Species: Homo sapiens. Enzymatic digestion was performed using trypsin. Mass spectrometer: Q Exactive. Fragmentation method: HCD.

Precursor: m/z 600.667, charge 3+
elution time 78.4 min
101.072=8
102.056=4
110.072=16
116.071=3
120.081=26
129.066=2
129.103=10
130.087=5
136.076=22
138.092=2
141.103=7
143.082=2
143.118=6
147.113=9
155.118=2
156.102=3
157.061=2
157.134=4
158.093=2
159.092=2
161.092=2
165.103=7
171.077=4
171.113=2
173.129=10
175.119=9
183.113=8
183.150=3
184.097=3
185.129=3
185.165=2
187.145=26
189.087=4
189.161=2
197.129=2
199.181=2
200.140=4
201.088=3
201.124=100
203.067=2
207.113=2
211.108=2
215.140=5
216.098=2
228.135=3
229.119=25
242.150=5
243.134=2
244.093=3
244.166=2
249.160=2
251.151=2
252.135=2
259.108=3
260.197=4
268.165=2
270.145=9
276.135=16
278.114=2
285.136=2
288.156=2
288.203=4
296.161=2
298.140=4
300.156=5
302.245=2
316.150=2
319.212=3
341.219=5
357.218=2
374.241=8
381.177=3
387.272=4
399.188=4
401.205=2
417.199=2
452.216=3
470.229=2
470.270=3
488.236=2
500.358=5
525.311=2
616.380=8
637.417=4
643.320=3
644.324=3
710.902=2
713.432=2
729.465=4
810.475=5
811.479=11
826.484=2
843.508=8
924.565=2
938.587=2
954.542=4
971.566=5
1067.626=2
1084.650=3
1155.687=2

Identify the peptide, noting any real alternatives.
DLSTVEALQNLK[GG]NLK
Certainty: high

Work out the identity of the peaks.
y1 (147.113); y2 (260.197); y3 (374.241); y4 (616.380); y5 (729.465); y6 (843.508); y7 (971.566); y8 (1084.650); y9 (1155.687); b2 (229.119); b3 (316.150); b4 (417.199); y1-H2O (129.103); y1-NH3 (130.087); y3-NH3 (357.218); y6-NH3 (826.484); y7-NH3 (954.542); y8-NH3 (1067.626); b2-H2O (211.108); b3-H2O (298.140); b4-H2O (399.188); a2 (201.124); a3 (288.156); int VEA (300.156); int TVEA (401.205); int NLK[GG] (470.270); imm. Q (101.072); imm. E (102.056)

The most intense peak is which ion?
Assignment for m/z 201.124: a2, i.e. the first 2 residues (DL), charge 1+, minus CO.